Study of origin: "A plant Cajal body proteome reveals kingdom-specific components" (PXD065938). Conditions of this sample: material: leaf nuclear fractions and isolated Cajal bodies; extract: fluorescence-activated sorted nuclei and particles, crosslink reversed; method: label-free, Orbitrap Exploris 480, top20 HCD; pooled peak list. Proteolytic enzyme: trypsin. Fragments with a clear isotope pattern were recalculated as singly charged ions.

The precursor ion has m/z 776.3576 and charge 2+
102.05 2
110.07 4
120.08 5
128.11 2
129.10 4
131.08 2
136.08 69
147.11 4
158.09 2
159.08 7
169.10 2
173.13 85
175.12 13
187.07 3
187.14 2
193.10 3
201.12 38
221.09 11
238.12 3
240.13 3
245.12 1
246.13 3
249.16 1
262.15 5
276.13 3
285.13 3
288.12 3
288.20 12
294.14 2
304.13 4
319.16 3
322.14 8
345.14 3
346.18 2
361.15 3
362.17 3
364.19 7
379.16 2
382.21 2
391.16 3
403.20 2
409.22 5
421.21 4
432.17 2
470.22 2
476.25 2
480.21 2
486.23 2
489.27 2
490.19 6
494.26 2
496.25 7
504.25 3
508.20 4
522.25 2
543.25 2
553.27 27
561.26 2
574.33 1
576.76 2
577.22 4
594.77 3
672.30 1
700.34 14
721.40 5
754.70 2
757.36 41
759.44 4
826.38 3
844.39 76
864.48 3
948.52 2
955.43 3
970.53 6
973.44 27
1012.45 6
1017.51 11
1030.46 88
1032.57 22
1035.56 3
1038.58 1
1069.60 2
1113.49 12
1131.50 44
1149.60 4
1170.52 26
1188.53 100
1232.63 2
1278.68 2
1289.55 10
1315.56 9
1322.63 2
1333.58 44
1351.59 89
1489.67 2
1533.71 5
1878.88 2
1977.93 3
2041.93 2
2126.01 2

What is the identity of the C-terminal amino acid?
That is arginine (R).

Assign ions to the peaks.
y12	1188.53
y13	1351.59
y10	1030.46
a2	173.13
y8	844.39
imm(Y)	136.08
y11	1131.50
y13-H2O	1333.58
y7	757.36
b2	201.12
y9	973.44
y5	553.27
y12-H2O	1170.52
y6	700.34
y1	175.12
y11-H2O	1113.49
int. YG	221.09
int. YGT	322.14
y4	496.25
b3	364.19
int. GT	159.08
y10-H2O	1012.45
y2	262.15
y3	409.22
imm(F)	120.08
int. YGT-H2O	304.13
b4	421.21
y8-H2O	826.38
int. GE	187.07
int. TGE	288.12
y12²⁺	594.77
y9-H2O	955.43
int. GTGE	345.14
b5-H2O	504.25
int. YG-CO	193.10
int. GT-CO	131.08
b5	522.25
b3-H2O	346.18
a5	494.26
int. YGTG	379.16
b4-H2O	403.20
imm(E)	102.05
y1-NH3	158.09
b6-H2O	561.26
y2-NH3	245.12

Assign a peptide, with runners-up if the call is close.
SLYGTGESGFGSFSR
Posterior probability: 99%

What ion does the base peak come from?
You are looking at y12 at m/z 1188.53, which corresponds to the last 12 residues (GTGESGFGSFSR), charge 1+.